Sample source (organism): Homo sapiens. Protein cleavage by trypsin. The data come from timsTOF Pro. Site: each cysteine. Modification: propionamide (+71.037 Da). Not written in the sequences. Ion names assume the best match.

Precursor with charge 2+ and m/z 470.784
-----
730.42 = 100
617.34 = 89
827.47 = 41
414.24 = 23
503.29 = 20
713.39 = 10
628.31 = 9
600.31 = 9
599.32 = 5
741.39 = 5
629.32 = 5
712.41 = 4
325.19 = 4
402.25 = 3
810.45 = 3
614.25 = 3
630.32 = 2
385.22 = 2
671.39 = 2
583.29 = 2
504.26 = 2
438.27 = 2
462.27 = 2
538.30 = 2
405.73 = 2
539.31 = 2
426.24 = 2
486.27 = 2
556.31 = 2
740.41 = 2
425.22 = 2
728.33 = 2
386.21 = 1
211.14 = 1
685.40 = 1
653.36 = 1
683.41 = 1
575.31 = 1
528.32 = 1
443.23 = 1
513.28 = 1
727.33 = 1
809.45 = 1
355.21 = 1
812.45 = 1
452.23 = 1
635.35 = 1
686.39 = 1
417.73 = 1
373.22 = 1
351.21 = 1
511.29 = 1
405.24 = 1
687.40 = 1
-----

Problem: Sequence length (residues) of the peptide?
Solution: The peptide has 8 residues.

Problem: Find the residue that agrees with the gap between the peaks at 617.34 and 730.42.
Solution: Gap 113.08: leucine or isoleucine (L/I), residue mass 113.08.

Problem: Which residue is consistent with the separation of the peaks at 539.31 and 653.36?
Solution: A gap of 114.05 fits asparagine (N), residue mass 114.04.

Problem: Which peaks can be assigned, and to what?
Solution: 402.25 [y3 +NIR], 503.29 [y4 +T], 617.34 [y5 +N], 730.42 [y6 +L], 827.47 [y7 +P], 414.24 [y7^2], 211.14 [b2 +LP], 438.27 [b4 +LN], 539.31 [b5 +T], 653.36 [b6 +N], 385.22 [y3-NH3], 486.27 [y4-NH3], 599.32 [y5-H2O], 600.31 [y5-NH3], 712.41 [y6-H2O], 713.39 [y6-NH3], 810.45 [y7-NH3], 405.24 [y7-H2O^2], 405.73 [y7-NH3^2], 635.35 [b6-H2O], 462.27 [prec-NH3^2], 325.19 [int PLN], 443.23 [int LNTN]

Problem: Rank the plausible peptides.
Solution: LPLNTNIR (99%)

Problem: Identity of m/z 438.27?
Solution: m/z 438.27 is due to b4, that is, the first 4 residues (LPLN), charge 1+.

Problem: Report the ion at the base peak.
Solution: The annotation at m/z 730.42 is y6, which stands for the last 6 residues (LNTNIR), charge 1+.

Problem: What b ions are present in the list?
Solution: b2, b4, b5 and b6.

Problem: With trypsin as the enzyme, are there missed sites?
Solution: No missed cleavages.